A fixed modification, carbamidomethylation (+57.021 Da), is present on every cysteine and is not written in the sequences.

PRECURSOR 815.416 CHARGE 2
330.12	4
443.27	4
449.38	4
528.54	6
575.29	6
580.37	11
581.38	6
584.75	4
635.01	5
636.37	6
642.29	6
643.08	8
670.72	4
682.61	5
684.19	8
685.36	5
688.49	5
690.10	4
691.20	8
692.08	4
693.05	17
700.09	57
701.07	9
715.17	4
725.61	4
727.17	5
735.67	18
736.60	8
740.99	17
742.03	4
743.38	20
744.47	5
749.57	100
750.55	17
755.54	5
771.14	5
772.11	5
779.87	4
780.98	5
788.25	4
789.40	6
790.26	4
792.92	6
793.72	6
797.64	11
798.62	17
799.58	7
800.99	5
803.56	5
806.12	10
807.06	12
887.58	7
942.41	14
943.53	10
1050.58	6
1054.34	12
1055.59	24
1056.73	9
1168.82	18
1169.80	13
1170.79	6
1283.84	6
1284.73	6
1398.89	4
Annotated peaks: y5 at 575.29, y6 +I at 688.49, y8 +AQ at 887.58, y9 +Y at 1050.58, b5 at 580.37, b6 +Y at 743.38, b8 +AQ at 942.41, b9 +I at 1055.59, b10 +I at 1168.82, b12 +DD at 1398.89, b12^2 at 700.09, b13^2 +V at 749.57, b4-H2O at 449.38, b6+i at 744.47, b8+i at 943.53, b9+i at 1056.73, b10+i at 1169.80
Proposed sequence: SNKHIYAQIIDDVN, confident, 99%
Mods: none
Molecular formula: C71H112N20O24
Theoretical neutral mass: 1628.8158 Da
Intensity explained: 48%
Cleavages seen: 7 of 13
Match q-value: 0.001
Species: Bacillus subtilis
Termini: one end was not made by the enzyme
Order not fixed by the main ion series: S1-I5, A7-Q8

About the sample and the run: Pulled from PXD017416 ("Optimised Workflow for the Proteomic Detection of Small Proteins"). In terms of species, the sample is from Bacillus subtilis subsp. subtilis str. 168. Sample details: strain: 168 trp+; material: cells (intracellular proteins); extract: Arg-C digest; method: LTQ Orbitrap Elite, CID. Ion dissociation was performed by CID. Expect fragment mass errors of up to 0.5 m/z.